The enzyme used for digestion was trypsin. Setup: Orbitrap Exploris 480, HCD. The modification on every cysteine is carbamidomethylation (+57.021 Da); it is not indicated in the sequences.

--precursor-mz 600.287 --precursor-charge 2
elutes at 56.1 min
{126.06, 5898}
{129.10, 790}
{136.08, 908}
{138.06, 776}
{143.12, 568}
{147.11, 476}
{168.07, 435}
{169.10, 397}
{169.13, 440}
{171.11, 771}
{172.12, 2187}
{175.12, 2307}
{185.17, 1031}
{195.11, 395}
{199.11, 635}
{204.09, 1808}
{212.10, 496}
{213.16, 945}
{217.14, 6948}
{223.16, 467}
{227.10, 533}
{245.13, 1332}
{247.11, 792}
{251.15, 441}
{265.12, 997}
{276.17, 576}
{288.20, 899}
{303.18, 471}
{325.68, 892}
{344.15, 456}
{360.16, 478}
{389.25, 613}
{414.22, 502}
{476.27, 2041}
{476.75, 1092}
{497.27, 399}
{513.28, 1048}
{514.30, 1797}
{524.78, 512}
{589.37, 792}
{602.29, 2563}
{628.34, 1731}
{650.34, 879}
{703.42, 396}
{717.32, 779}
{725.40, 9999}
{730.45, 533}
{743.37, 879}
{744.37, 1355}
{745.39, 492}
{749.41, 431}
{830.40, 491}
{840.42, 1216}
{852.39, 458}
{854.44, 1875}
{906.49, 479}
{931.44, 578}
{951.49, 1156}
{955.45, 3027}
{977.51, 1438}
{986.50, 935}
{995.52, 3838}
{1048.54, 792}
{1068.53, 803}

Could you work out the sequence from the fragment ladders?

A neutral mass of 1198.559 Da follows from the precursor at m/z 600.287 with charge 2+.

y fragments, read from the C-terminus, starting with one water and one proton (19.018):
y1 175.12: +156.10 = R
y2 288.20: +113.08 = L/I
y4 514.30: +226.10 = a gap consistent with E + P
y5 628.34: +114.04 = N
y6 725.40: +97.06 = P
y7 840.42: +115.02 = D
y8 955.45: +115.03 = D
y9 1068.53: +113.08 = L/I
From the last y ion to the whole peptide (MH+): 131.04 = M

b ions, from the N-terminus, starting at a proton (1.007):
b2 245.13: +244.12 = a gap consistent with F + P, or L/I + M
b3 360.16: +115.03 = D

The steps fix MLDDPN{226.10}LR, where a mass stands for residues that they leave open. L stands for leucine or isoleucine, which have the same mass.

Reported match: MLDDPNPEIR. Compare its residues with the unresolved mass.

PE weighs 226.095, for the gap of 226.10.
Total: 1198.565 Da calculated, 1198.559 Da from the precursor.

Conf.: very likely
Fragment matches: 175.12 [y1], 217.14 [a2], 245.13 [b2], 288.20 [y2], 344.15 [internal LDD], 360.16 [b3], 497.27 [y4-17], 514.30 [y4], 628.34 [y5], 725.40 [y6], 840.42 [y7], 955.45 [y8], 1068.53 [y9]
Likely co-fragmented peptide: HIYVHVPPPEPVEQR/3 at m/z 599.66, with 251.15 [b2], 303.18 [y2], 414.22 [b3], 513.28 [b4], 650.34 [b5], 749.41 [b6], 854.44 [y7], 951.49 [y8], 1048.54 [y9]